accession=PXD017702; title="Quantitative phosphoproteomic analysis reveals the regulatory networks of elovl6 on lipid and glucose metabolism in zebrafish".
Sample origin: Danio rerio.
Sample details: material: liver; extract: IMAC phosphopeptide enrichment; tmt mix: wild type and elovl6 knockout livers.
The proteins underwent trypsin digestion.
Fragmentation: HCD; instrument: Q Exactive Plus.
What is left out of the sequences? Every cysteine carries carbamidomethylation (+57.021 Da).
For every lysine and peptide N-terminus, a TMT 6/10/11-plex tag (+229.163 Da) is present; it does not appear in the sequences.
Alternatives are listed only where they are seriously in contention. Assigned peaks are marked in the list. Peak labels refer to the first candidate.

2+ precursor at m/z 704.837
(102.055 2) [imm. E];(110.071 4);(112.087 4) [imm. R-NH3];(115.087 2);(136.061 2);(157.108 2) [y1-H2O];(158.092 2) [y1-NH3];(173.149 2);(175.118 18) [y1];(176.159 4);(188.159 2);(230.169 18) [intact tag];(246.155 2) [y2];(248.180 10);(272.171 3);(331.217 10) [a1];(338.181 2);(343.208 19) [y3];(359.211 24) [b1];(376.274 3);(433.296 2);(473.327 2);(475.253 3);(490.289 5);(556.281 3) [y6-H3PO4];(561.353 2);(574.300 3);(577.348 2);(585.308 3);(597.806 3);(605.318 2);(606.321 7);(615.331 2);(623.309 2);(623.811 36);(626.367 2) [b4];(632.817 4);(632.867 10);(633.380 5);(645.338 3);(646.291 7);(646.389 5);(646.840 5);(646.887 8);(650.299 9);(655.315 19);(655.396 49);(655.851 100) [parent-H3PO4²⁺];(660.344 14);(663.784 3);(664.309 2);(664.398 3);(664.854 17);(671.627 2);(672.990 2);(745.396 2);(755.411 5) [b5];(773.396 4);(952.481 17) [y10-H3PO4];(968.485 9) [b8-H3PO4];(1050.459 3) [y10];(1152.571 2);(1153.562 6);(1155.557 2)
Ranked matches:
1) EPGLESGS(ph)PAR: favoured
2) EPGLES(ph)GSPAR: outside chance
From protein: AT-rich interactive domain-containing protein 1A isoform X1 (arid1aa, A0A8M9PDQ2)
Position in protein: 41-51